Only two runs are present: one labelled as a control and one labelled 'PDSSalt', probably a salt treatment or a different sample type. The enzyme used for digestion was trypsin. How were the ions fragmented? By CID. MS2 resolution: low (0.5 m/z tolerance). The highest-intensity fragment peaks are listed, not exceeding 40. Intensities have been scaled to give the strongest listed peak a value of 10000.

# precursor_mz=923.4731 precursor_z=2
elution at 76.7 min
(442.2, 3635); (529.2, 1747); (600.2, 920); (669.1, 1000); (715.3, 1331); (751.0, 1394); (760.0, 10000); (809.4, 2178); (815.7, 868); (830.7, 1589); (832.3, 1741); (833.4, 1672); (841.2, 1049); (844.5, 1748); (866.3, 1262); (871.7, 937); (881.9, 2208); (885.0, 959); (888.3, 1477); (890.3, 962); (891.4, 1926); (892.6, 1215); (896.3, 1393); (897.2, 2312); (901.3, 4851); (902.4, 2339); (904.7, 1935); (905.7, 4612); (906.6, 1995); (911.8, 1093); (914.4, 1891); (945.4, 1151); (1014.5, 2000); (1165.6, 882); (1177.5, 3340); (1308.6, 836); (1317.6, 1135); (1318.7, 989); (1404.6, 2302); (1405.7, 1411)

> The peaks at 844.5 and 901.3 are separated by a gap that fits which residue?
The separation is 56.8, consistent with glycine (G) at residue mass 57.0.

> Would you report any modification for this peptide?
No reportable modification.

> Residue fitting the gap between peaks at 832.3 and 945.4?
Observed 113.1, residue mass 113.1, matched to leucine or isoleucine (L/I).

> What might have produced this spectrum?
IDVPLMYIGEDASPGLR
Match confidence: 99%

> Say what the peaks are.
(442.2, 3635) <y4>; (529.2, 1747) <y5>; (600.2, 920) <y6>; (669.1, 1000) <unassigned>; (715.3, 1331) <y7>; (751.0, 1394) <unassigned>; (760.0, 10000) <y14 2+>; (809.4, 2178) <y15 2+>; (815.7, 868) <unassigned>; (830.7, 1589) <unassigned>; (832.3, 1741) <b7>; (833.4, 1672) <unassigned>; (841.2, 1049) <unassigned>; (844.5, 1748) <y8>; (866.3, 1262) <unassigned>; (871.7, 937) <unassigned>; (881.9, 2208) <unassigned>; (885.0, 959) <unassigned>; (888.3, 1477) <unassigned>; (890.3, 962) <unassigned>; (891.4, 1926) <unassigned>; (892.6, 1215) <unassigned>; (896.3, 1393) <unassigned>; (897.2, 2312) <unassigned>; (901.3, 4851) <y9>; (902.4, 2339) <y9 isotope>; (904.7, 1935) <unassigned>; (905.7, 4612) <unassigned>; (906.6, 1995) <unassigned>; (911.8, 1093) <unassigned>; (914.4, 1891) <parent-H2O 2+>; (945.4, 1151) <b8>; (1014.5, 2000) <y10>; (1165.6, 882) <unassigned>; (1177.5, 3340) <y11>; (1308.6, 836) <y12>; (1317.6, 1135) <b12>; (1318.7, 989) <b12 isotope>; (1404.6, 2302) <b13>; (1405.7, 1411) <b13 isotope>

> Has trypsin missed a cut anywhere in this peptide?
Zero missed sites.